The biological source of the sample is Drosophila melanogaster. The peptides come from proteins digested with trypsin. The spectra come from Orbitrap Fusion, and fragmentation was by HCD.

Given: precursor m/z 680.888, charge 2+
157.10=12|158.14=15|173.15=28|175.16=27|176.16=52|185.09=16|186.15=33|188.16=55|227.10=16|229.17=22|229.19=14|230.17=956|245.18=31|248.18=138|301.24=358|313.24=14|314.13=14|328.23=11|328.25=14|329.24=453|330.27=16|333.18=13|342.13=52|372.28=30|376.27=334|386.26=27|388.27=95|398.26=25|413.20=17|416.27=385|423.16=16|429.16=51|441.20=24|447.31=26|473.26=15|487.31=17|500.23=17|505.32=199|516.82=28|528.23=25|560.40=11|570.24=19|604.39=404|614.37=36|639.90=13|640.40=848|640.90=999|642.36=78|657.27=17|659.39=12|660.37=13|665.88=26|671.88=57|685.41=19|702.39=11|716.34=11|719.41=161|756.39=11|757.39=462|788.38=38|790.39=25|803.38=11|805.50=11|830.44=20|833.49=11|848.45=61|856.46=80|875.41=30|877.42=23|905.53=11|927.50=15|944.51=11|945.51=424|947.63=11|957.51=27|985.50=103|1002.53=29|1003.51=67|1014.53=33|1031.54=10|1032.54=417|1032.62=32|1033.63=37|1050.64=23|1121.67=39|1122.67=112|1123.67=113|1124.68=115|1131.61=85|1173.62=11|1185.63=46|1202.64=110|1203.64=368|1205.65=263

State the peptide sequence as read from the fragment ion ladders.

The neutral mass calculated from the precursor m/z 680.888 and charge 2+ is 1359.761 Da.

Series: y; read from: C-terminus; start: water plus a proton (19.018):
y1 376.27: +357.25 = K(+229.16)
y2 505.32: +129.05 = E
y3 604.39: +99.07 = V
y4 719.41: +115.02 = D
y5 848.45: +129.04 = E
y6 945.51: +97.06 = P
y7 1032.54: +87.03 = S
Final y -> MH+: 328.23 = V with the terminal +229.16

For the b series, read from the N-terminus and start from a proton (1.007):
b1 329.24: +328.23 = V with the terminal +229.16
b2 416.27: +87.03 = S
b4 642.36: +226.09 = a gap that may be E + P (this step gives no order)
b5 757.39: +115.03 = D
b6 856.46: +99.07 = V
b7 985.50: +129.04 = E
Remainder from the last b ion to MH+ minus water: 357.26 = K(+229.16)

The matched peptide reads [TMT6plex]-VSPEDVEK[TMT6plex] and has a calculated mass of 1359.765 Da.

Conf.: high
Explained peaks:
int(SP-CO)	157.10
int(SP)	185.09
int(PE)	227.10
cleaved tag	230.17
a1	301.24
int(SPE)	314.13
b1	329.24
int(PED)	342.13
y1	376.27
a2	388.27
b2-H2O	398.26
b2	416.27
int(SPED)	429.16
int(PEDV)	441.20
y6++	473.26
y2-H2O	487.31
y2	505.32
int(PEDVE)	570.24
y3	604.39
a4	614.37
b4	642.36
precursor-H2O++	671.88
y4-NH3	702.39
y4	719.41
b5	757.39
y5-H2O	830.44
y5	848.45
b6	856.46
y6-H2O	927.50
y6	945.51
a7	957.51
b7	985.50
y7-H2O	1014.53
y7	1032.54